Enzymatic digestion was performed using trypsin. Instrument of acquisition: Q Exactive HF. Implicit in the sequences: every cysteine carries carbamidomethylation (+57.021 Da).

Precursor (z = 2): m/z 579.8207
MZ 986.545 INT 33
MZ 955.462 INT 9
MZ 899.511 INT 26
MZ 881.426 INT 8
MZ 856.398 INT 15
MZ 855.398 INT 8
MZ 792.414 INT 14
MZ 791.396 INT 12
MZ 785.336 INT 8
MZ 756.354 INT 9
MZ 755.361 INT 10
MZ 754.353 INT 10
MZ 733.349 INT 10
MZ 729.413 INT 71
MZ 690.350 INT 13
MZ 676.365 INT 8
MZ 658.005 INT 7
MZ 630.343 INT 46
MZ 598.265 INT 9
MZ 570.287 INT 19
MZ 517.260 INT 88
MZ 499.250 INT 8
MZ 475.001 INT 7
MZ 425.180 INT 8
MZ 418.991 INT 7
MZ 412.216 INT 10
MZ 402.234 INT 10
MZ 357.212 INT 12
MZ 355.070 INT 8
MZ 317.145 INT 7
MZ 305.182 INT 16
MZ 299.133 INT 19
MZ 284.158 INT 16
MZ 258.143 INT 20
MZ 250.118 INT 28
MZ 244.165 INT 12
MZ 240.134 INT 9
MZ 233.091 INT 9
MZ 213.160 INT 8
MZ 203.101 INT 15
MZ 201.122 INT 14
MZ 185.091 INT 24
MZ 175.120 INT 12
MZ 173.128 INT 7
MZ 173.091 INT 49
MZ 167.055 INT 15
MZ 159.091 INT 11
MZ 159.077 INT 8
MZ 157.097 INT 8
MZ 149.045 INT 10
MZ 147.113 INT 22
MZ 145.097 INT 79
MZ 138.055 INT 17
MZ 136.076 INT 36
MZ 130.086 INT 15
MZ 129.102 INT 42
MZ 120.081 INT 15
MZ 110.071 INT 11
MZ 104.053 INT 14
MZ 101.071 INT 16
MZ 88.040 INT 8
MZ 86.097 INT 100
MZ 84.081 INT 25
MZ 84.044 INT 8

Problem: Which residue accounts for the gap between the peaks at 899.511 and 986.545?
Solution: That is a gap of 87.034, so it matches serine (S) (residue mass 87.032).

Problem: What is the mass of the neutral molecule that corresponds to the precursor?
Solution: Evaluating 2 × (m/z − 1.00728) gives 1157.627 Da.

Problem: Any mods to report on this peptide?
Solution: No, none.

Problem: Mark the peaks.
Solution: 84.081 immonium K-NH3; 86.097 immonium L/I; 88.040 immonium D; 129.102 y1-H2O; 130.086 y1-NH3; 145.097 a2; 147.113 y1; 159.077 AS internal; 173.091 b2; 201.122 y2-NH3; 213.160 IV internal; 240.134 SGI-H2O internal; 258.143 SGI internal; 299.133 b4-H2O; 305.182 y3; 317.145 b4; 357.212 SGIV internal; 412.216 b5-H2O; 499.250 y5-H2O; 517.260 y5; 630.343 y6; 729.413 y7; 899.511 y9; 986.545 y10

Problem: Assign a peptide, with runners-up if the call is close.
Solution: TASGIVLPDSAK
Confidence in the match: high